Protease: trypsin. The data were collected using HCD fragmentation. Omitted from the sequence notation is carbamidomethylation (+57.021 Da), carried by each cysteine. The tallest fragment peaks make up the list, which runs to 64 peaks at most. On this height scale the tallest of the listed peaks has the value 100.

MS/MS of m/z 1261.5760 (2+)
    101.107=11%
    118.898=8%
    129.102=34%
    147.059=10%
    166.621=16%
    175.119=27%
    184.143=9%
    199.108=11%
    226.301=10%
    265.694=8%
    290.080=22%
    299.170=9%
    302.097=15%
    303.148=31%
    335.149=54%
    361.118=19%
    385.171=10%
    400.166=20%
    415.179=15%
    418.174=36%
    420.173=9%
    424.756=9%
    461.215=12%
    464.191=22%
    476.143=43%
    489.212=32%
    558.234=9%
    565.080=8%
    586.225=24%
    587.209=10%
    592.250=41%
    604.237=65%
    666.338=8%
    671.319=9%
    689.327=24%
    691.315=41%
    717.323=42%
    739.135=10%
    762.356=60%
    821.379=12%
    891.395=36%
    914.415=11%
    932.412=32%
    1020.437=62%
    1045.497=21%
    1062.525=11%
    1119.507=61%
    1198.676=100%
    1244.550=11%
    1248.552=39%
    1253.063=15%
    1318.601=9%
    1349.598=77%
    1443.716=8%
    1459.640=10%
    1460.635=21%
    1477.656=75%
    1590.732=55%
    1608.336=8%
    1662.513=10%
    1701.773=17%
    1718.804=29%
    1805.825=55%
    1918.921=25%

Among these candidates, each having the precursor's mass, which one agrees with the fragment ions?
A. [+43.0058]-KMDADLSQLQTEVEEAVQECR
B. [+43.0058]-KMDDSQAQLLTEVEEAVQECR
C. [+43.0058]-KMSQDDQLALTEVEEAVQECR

Answer A: [+43.0058]-KMDADLSQLQTEVEEAVQECR. A count of matched b and y ions gives 23 for A, 13 for B and 12 for C.

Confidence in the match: secure, 99%
Fragment ions: 101.107 Imm-K | 175.119 y1 | 290.080 internal EC | 299.170 internal AVQ | 302.097 internal DAD | 303.148 b2 | 335.149 y2 | 400.166 b3-18 | 415.179 internal DADL | 418.174 b3 | 461.215 a4 | 464.191 y3 | 489.212 b4 | 586.225 b5-18 | 587.209 b5-17 | 592.250 y4 | 604.237 b5 | 689.327 a6 | 691.315 y5 | 717.323 b6 | 762.356 y6 | 891.395 y7 | 932.412 b8 | 1020.437 y8 | 1045.497 b9 | 1119.507 y9 | 1248.552 y10 | 1253.063 precursor-17^2 | 1349.598 y11 | 1459.640 y12-18 | 1460.635 y12-17 | 1477.656 y12 | 1590.732 y13 | 1701.773 y14-17 | 1718.804 y14 | 1805.825 y15 | 1918.921 y16